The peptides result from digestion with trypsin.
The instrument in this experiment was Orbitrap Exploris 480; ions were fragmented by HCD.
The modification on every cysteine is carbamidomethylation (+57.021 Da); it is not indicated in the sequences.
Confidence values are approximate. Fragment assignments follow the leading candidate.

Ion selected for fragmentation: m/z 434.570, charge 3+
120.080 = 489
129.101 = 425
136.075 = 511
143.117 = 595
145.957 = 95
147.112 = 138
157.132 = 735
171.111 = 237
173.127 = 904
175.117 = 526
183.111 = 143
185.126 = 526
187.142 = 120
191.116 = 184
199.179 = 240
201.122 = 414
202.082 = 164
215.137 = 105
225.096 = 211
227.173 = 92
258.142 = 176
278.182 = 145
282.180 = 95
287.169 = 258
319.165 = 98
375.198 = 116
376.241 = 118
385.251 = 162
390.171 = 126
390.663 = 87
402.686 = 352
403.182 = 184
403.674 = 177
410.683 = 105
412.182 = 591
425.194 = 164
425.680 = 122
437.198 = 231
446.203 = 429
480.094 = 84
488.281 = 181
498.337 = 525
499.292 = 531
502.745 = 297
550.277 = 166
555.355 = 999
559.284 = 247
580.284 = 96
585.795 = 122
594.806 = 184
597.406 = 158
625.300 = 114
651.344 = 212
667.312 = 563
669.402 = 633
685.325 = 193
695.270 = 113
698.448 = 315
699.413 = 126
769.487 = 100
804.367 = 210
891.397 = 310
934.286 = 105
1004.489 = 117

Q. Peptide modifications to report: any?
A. No.

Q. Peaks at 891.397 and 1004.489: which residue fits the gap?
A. For a gap of 113.092, the match is leucine or isoleucine (L/I), with residue mass 113.084.

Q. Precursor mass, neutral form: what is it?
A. By the relation M = (m/z − 1.00728) × 3, M is 1300.688 Da.

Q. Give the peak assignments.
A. 175.117 (y1+ +R), 319.165 (y3+ +GS), 580.284 (y5+ +NF), 667.312 (y6+ +S), 804.367 (y7+ +H), 402.686 (y7++), 891.397 (y8+ +S), 446.203 (y8++), 1004.489 (y9+ +L), 502.745 (y9++), 559.284 (y10++ +L), 594.806 (y11++ +A), 185.126 (b2+ +IA), 437.198 (y8-H2O++), 550.277 (y10-H2O++), 585.795 (y11-H2O++), 157.132 (a2+), 651.344 (prec++), 120.080 (immonium F)

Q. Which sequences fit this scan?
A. IALLSHSNFGSR (very strong)

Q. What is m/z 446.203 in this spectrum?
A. The identity of the m/z 446.203 peak is y8++: the last 8 residues (SHSNFGSR), charge 2+.

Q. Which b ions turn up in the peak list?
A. b2.

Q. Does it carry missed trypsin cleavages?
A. Zero.

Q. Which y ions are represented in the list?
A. y1, y3, y5, y6, y7, y8, y9, y10 and y11.